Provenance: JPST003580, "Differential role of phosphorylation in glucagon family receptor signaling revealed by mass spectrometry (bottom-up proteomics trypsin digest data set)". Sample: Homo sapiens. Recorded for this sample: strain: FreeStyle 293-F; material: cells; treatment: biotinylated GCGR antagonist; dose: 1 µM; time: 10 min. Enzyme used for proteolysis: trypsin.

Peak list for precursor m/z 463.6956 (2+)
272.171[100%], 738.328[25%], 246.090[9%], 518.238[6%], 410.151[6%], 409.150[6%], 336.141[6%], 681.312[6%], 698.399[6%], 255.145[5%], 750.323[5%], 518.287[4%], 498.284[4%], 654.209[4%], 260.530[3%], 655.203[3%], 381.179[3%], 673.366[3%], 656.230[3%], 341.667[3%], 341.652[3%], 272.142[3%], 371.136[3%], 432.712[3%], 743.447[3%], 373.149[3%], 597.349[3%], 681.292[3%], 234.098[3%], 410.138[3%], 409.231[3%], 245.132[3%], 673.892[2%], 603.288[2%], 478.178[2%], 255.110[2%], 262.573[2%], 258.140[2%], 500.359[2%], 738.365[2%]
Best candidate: [+57.0215]-MGYMDPR
Posterior probability: 85%
Other contenders: none
Modifications: carbamidomethylation on the N-terminus
Formula: C38H59N11O12S2
Share of listed intensity explained: 61%
Bonds covered: 4 of 6
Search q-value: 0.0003
Source protein: Splicing factor, proline- and glutamine-rich (SFPQ, P23246)
Observed mass: 925.377 Da
Peak identities: b2+ 246.090 | y2-NH3+ 255.145 | y2+ 272.171 | b3+ 409.150 | internal-YMD 410.138 | y4+ 518.238 | y5+ 681.312 | y6+ 738.328